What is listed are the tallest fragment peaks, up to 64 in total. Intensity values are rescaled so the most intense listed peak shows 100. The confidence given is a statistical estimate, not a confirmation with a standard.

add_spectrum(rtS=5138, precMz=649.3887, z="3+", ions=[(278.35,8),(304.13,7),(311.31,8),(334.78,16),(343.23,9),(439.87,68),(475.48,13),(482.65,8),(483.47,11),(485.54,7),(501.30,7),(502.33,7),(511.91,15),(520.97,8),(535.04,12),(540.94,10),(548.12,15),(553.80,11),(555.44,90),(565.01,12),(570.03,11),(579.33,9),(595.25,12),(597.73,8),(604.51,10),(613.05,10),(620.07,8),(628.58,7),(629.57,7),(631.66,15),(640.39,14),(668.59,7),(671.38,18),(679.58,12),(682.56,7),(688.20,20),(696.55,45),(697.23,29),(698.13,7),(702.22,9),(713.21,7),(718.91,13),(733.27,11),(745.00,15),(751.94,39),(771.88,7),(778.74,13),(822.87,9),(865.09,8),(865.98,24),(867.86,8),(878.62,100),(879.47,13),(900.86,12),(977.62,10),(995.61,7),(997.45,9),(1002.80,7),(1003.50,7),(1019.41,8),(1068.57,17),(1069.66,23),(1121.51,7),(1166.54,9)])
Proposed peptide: AKGVTSILNLAPLIPDAPR
Assignment confidence: strong, 90%
Modified residues: none | Molecular formula: C88H152N24O25 | Precursor mass error: +4.2 ppm | Matched intensity: 45%
Fragment annotation: y8 at 878.62, y5 at 555.44, y8^2+ at 439.87, b14^2+ at 696.55, b11 at 1068.57, y6^2+ at 334.78, b15^2+ at 745.00, b7-NH3 or b13^2+ at 640.39, y8 isotope at 879.47, y9^2+ at 475.48, b11^2+ at 535.04, y13^2+ at 702.22, y3 at 343.23, y5^2+ at 278.35, y17-H2O^2+ at 865.09, y6 at 668.59

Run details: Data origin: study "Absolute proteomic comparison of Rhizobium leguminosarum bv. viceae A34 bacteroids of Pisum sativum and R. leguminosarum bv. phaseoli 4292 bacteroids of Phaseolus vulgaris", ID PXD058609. Bacteroid proteomes of near isogenic Rhizobium leguminosarum strains were compared between pea nodules (bv. viciae A34) and common bean nodules (bv. phaseoli 4292). Absolute protein abundance was measured with a Hi3 spike-in standard, using three biological replicates each run three times. Sample details: material: root nodule bacteroids. Protease used: trypsin. The measurements used LTQ Orbitrap as the mass spectrometer and CID for fragmentation. The fragment scans are low resolution (about ±0.5 m/z).